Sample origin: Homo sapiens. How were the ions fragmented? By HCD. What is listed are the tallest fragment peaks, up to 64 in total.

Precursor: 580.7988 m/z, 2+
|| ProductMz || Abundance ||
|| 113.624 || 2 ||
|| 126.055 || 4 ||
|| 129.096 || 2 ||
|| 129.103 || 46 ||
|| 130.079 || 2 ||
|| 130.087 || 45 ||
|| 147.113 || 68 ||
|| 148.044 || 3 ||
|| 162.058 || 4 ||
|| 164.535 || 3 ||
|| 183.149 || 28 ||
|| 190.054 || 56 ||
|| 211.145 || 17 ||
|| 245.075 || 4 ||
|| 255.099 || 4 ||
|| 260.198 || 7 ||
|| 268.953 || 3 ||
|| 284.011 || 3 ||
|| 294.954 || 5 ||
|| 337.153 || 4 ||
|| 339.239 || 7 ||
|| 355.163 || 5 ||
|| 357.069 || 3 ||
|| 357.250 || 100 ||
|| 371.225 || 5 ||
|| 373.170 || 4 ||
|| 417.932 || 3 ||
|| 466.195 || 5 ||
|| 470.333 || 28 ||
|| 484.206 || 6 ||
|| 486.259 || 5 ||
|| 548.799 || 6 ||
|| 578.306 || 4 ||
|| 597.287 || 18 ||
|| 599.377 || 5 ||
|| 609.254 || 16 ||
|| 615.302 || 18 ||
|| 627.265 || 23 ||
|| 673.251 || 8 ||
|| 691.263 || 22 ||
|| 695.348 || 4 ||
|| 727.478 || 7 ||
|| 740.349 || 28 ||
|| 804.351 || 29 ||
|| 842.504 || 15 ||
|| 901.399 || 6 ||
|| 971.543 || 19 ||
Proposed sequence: (ac)-M(ox)EDKEIPIK, 0.99
Modifications: acetylation on the N-terminus and oxidation on M1
Molecular formula: C50H85N11O18S
Mass error: +3.1 ppm
Protein: E3 ubiquitin-protein ligase SH3RF2 (SH3RF2, Q8TEC5)
Position in protein: 602-610
Protein's organism: Homo sapiens
Peak identities:
- 129.103: y1-H2O
- 130.087: y1-NH3
- 147.113: y1
- 162.058: a1
- 183.149: IP-CO internal
- 190.054: b1
- 211.145: IP internal
- 245.075: ED internal
- 255.099: b2-CH4SO
- 260.198: y2
- 339.239: y3-H2O
- 355.163: EDK-H2O internal
- 357.250: y3
- 373.170: EDK internal
- 470.333: y4
- 486.259: DKEI internal
- 548.799: prec-CH4SO²⁺
- 599.377: y5
- 627.265: b5-CH4SO
- 673.251: b5-H2O
- 691.263: b5
- 727.478: y6
- 740.349: b6-CH4SO
- 804.351: b6
- 842.504: y7
- 901.399: b7
- 971.543: y8